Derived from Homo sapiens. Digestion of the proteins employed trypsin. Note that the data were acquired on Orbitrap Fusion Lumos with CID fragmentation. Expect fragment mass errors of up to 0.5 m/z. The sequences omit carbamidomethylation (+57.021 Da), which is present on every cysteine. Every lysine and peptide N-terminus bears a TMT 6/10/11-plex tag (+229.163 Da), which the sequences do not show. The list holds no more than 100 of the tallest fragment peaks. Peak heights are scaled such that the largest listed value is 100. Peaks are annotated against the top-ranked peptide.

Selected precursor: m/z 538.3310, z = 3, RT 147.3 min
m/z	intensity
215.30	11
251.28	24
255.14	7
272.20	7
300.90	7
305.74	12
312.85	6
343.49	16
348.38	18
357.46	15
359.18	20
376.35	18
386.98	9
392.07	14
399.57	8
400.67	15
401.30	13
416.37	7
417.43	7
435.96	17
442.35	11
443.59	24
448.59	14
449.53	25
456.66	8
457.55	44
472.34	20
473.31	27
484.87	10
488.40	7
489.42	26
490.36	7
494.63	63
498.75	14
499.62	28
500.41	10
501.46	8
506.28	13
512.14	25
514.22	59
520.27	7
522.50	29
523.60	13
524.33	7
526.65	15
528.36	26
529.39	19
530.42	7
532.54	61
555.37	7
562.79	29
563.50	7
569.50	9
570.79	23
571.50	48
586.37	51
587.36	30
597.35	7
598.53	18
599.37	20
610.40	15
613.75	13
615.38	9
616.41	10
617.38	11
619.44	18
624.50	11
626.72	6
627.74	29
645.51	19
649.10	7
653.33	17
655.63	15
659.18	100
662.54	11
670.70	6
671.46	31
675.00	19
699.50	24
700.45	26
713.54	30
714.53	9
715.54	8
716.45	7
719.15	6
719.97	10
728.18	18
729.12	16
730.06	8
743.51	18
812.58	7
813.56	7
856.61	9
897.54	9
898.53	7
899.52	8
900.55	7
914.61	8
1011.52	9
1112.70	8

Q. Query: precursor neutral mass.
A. A neutral mass of 1611.971 Da follows from (m/z − 1.00728) × 3.

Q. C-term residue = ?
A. Lysine, i.e. K.

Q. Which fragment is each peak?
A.
  532.54 precursor-18(3+)
  514.22 y(7)(2+) or b(7)(2+)
  457.55 b(6)(2+)
  473.31 y(2)-17
  700.45 y(4)
  359.18 b(1)
  472.34 y(2)-18
  743.51 b(4)
  376.35 y(1)
  435.96 y(6)(2+)
  400.67 b(5)(2+)

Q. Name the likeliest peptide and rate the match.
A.
1) EVERGIIPNK: secure, 99%

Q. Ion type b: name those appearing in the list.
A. b1, b4, b5 and b6.

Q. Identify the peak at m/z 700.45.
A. The peak at m/z 700.45 comes from y(4), that is, the last 4 residues (IPNK), charge 1+.

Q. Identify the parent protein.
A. Tight junction protein 1 (TJP1, Q07157), residues 568 to 577.